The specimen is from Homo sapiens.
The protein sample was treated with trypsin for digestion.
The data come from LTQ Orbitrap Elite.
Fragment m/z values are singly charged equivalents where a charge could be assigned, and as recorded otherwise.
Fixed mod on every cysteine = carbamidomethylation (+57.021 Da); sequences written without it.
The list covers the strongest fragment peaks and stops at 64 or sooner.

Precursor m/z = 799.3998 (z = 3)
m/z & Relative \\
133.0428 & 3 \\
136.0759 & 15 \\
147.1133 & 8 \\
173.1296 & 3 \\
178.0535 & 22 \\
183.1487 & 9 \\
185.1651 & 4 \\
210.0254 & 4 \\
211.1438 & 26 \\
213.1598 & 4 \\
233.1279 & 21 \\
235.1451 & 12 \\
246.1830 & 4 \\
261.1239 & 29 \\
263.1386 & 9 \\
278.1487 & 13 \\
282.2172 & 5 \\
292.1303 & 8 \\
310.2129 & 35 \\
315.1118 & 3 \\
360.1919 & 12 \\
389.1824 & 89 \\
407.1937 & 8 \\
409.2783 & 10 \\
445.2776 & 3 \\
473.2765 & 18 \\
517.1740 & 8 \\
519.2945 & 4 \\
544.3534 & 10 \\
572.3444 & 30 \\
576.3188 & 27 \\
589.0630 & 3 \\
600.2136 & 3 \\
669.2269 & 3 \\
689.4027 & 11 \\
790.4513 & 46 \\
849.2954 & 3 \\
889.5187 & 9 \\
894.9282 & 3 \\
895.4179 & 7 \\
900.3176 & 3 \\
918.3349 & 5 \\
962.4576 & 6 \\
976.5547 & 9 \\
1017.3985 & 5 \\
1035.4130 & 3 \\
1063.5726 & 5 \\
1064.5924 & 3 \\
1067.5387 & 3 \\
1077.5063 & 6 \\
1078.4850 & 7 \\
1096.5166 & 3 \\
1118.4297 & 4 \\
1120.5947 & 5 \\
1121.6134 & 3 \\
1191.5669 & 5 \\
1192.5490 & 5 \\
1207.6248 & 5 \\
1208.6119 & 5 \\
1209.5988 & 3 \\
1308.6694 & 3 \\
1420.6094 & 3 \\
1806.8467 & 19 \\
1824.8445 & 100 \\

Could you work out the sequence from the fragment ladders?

Given a precursor m/z of 799.3998 and a charge of 3+, the neutral mass equals 2395.178 Da.

Series: y; read from: C-terminus; start: water plus a proton (19.018):
y1 147.1133: +128.0955 = K
y2 246.1830: +99.0697 = V
y4 519.2945: +273.1115 = tentatively C(+57.02) + L/I, or S + W, order unknown
y5 576.3188: +57.0243 = G
y6 689.4027: +113.0839 = L/I
y7 790.4513: +101.0486 = T
y8 889.5187: +99.0674 = V
y9 976.5547: +87.0360 = S
y10 1063.5726: +87.0179 = S
y11 1120.5947: +57.0221 = G
y12 1207.6248: +87.0301 = S
y13 1308.6694: +101.0446 = T
y 1824.8445: +516.1751 = residues not identified by this step
From the end of the y ladder to the whole peptide (MH+): 571.34 = residues not identified by this step

Here is the b series, read from the N-terminus and starting from a proton (1.007):
b2 263.1386: +262.1313 = tentatively V + Y, order unknown
b3 360.1919: +97.0533 = P
b4 473.2765: +113.0846 = L/I
b5 572.3444: +99.0679 = V

Putting the steps together: [262.1313 Da]PLV[516.1751 Da]TSGSSVTLG[273.1115 Da]VK. This is not a full sequence. L = Leu or Ile.

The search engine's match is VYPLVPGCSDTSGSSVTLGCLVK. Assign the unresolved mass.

VY accounts for the 262.1313 gap (calc. 262.132).
PGC[Carbamidomethyl]SD accounts for the 516.1751 gap (calc. 516.164).
C[Carbamidomethyl]L accounts for the 273.1115 gap (calc. 273.115).
The whole peptide comes to 2395.176 Da, against 2395.178 measured.

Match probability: 99%
Matched peaks: 147.1133 (y1 +K) | 246.1830 (y2 +V) | 519.2945 (y4 +CL) | 576.3188 (y5 +G) | 689.4027 (y6 +L) | 790.4513 (y7 +T) | 889.5187 (y8 +V) | 976.5547 (y9 +S) | 1063.5726 (y10 +S) | 1120.5947 (y11 +G) | 1207.6248 (y12 +S) | 1308.6694 (y13 +T) | 1824.8445 (y18) | 962.4576 (y19^2 +V) | 1067.5387 (y21^2 +PL) | 263.1386 (b2 +VY) | 360.1919 (b3 +P) | 473.2765 (b4 +L) | 572.3444 (b5 +V) | 1806.8467 (y18-H2O) | 235.1451 (a2) | 445.2776 (a4) | 544.3534 (a5) | 183.1487 (int(PL-CO)) | 185.1651 (int(LV-CO)) | 211.1438 (int(PL)) | 213.1598 (int(LV)) | 233.1279 (int(YP-CO)) | 261.1239 (int(YP)) | 310.2129 (int(PLV)) | 315.1118 (int(PGC)) | 517.1740 (int(PGCSD)) | 133.0428 (immonium C(cam)) | 136.0759 (immonium Y)